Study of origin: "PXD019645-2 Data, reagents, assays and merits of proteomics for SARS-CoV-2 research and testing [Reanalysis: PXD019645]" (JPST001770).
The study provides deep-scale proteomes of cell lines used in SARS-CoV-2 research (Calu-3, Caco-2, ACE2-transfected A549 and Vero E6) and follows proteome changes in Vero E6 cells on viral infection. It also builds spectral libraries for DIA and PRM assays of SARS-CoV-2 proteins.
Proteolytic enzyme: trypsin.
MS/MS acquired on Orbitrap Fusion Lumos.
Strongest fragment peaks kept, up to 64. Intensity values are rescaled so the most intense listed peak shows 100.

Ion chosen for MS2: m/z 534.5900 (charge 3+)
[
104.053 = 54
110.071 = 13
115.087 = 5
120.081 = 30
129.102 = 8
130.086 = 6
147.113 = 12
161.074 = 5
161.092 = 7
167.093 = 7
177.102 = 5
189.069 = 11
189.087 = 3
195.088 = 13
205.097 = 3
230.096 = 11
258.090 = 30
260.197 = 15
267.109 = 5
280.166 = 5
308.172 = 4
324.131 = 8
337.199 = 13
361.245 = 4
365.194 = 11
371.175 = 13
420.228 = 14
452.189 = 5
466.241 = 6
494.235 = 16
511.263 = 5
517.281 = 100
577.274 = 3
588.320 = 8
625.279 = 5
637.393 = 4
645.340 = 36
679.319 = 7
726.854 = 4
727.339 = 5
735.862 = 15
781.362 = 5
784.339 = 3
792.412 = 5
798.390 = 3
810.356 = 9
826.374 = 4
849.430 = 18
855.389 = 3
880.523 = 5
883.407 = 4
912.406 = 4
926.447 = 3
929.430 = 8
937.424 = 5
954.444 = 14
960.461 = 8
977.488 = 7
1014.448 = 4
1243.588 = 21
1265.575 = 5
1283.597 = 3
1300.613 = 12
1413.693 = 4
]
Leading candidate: MGLGHEQGFGAPC[Carbamidomethyl]LK
Match probability: 0.99
Chemical formula: C69H108N20O20S2; Monoisotopic mass: 1600.7490 Da; Intensity explained: 78%; Cleavages seen: 13 of 14; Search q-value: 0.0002; Observed mass: 1600.748 Da
Assigned peaks: Imm-M at 104.053 | Imm-H at 110.071 | Imm-F at 120.081 | y1-H2O at 129.102 | y1-NH3 at 130.086 | y1 at 147.113 | a2 at 161.074 | int(GH-CO) at 167.093 | int(GF-CO) at 177.102 | b2 at 189.069 | int(GH) at 195.088 | int(GF) at 205.097 | int(PC[Carbamidomethyl]-CO) at 230.096 | int(PC[Carbamidomethyl]) at 258.090 | y2 at 260.197 | int(HE) at 267.109 | int(LGH) at 308.172 | int(GHE) at 324.131 | int(GLGH) at 365.194 | int(PC[Carbamidomethyl]L) at 371.175 | y3 at 420.228 | int(GHEQ) at 452.189 | y4 at 517.281 | y5 at 588.320 | b6 at 625.279 | y6 at 645.340 | y14-H2O^2 at 726.854 | y14^2 at 735.862 | y7 at 792.412 | b8 at 810.356 | y8 at 849.430 | y9-NH3 at 960.461 | y9 at 977.488 | b10 at 1014.448 | y11 at 1243.588 | y12 at 1300.613 | y13 at 1413.693